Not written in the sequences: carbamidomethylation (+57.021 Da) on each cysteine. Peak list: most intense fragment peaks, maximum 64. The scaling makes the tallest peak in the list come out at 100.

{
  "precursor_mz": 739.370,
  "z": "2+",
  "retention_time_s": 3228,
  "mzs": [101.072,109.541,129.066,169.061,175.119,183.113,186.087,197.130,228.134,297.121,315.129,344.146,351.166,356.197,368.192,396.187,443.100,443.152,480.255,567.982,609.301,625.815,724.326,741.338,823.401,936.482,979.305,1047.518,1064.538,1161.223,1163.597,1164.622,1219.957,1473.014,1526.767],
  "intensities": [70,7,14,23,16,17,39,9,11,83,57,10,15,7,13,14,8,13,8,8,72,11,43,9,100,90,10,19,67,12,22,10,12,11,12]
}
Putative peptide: EGQVQIVDEFTGR
Chance of being right: 99%
Monoisotopic mass: 1476.7209 Da; Intensity explained: 79%; Protein match: Protein translocase subunit SecA (secA, A0AA87NRB2); Residues: 337-349; Precursor neutral mass: 1476.725 Da
Identified fragments: y1 = 175.119, y4 = 480.255, y5 = 609.301, y6 = 724.326, y7 = 823.401, y8 = 936.482, y9 = 1064.538, y10 = 1163.597, b3 = 315.129, y9-NH3 = 1047.518, b2-H2O = 169.061, b3-H2O = 297.121, b4-H2O = 396.187, int(GQ) = 186.087, int(QV) = 228.134, int(VDE) = 344.146, immonium Q = 101.072

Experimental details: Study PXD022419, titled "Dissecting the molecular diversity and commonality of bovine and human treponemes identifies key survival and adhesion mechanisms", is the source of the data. Enzyme used for proteolysis: trypsin. Spectra from Q Exactive.